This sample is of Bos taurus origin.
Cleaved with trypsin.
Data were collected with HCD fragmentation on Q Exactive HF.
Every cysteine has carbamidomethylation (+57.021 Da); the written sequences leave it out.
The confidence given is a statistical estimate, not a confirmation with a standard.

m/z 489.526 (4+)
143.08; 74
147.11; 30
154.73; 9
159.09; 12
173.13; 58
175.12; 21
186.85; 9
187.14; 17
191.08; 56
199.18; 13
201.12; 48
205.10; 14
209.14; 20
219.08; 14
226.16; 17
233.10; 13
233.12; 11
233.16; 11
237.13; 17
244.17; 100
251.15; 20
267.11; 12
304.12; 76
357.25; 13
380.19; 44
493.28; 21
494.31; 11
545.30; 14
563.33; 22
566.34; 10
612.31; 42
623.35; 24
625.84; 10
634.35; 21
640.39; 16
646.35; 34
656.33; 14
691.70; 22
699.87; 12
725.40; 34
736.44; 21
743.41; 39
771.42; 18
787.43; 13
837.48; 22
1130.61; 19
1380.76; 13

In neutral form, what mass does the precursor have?
1954.075 Da, from (m/z − 1.00728) × 4.

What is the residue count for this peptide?
Number of residues: 17.

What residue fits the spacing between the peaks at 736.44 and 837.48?
Gap: 101.04 | Match: threonine (T) | Residue mass: 101.05

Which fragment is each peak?
147.11 -> y1; 173.13 -> a2; 201.12 -> b2; 226.16 -> y2-H2O; 244.17 -> y2; 357.25 -> y3; 380.19 -> int. LEH; 493.28 -> int. LEHI; 494.31 -> y4; 623.35 -> y5; 736.44 -> y6; 837.48 -> y7

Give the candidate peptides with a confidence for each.
LSMTIRPTAFTLEHIPK [confident]